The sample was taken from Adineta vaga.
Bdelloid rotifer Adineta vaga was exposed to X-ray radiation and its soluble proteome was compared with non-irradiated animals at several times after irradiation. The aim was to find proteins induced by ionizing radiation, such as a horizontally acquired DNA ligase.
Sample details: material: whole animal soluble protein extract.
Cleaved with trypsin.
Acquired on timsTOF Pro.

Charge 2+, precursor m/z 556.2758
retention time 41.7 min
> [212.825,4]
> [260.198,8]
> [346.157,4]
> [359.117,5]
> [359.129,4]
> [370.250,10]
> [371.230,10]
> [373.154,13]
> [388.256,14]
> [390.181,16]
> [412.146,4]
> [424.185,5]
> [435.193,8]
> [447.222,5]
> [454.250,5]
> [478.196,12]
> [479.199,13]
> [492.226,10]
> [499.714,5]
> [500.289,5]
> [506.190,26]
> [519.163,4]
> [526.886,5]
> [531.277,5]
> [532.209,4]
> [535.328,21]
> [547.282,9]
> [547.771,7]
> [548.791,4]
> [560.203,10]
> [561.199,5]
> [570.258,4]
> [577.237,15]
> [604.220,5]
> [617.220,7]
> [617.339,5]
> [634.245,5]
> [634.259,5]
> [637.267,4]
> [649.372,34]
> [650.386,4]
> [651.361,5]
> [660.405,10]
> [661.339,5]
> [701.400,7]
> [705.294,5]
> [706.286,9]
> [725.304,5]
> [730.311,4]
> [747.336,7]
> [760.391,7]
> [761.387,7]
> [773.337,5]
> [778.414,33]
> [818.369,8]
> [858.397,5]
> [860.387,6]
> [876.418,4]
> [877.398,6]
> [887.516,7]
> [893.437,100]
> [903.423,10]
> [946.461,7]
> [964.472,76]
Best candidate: FADENFQIK (50%); else FADENFQLK (50%)
I/L variants: identical fragment masses.
Neutral mass: 1110.537 Da
Annotated peaks (best match):
260.198: y2
371.230: y3-NH3
388.256: y3
390.181: internal-NFQ
447.222: y7(2+)
506.190: internal-DENF
535.328: y4
547.771: parent-NH3(2+)
560.203: b5-NH3
649.372: y5
706.286: b6-H2O
760.391: y6-H2O
761.387: y6-NH3
778.414: y6
876.418: y7-NH3
893.437: y7
946.461: y8-H2O
964.472: y8